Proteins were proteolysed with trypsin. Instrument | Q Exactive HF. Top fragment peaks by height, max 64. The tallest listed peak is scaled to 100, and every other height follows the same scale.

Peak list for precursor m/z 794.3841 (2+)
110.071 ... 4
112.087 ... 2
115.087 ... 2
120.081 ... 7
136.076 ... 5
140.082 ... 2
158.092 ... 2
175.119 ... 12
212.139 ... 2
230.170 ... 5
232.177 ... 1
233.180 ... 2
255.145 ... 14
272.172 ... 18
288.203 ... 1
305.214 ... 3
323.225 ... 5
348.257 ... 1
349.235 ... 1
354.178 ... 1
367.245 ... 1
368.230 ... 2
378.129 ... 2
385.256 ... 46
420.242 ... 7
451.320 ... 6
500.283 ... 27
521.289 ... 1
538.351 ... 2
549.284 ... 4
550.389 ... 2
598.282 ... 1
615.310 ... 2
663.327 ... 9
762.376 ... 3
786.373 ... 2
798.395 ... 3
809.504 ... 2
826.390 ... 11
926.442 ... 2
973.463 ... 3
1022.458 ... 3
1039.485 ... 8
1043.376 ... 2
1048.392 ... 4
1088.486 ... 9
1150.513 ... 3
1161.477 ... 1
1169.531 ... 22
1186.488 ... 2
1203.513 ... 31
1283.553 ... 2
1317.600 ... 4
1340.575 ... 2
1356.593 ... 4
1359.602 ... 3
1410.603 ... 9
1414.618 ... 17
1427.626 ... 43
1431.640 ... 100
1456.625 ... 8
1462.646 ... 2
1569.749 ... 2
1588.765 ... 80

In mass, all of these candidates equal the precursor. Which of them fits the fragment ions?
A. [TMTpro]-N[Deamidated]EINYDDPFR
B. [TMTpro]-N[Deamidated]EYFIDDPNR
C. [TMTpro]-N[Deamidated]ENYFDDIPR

[TMTpro]-N[Deamidated]ENYFDDIPR (C).

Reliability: firm
Ion assignments: immonium R-NH3 112.087 | immonium F 120.081 | immonium Y 136.076 | y1-NH3 158.092 | y1 175.119 | y2-NH3 255.145 | y2 272.172 | cleaved tag 305.214 | y3-H2O 367.245 | y3-NH3 368.230 | internal-FDD 378.129 | y3 385.256 | b1 420.242 | y4 500.283 | a2 521.289 | b2 549.284 | y5-NH3 598.282 | y5 615.310 | b3 663.327 | y6 762.376 | a4 798.395 | b4 826.390 | b5 973.463 | y8-NH3 1022.458 | y8 1039.485 | b6 1088.486 | y9-H2O 1150.513 | b7-NH3 1186.488 | b7 1203.513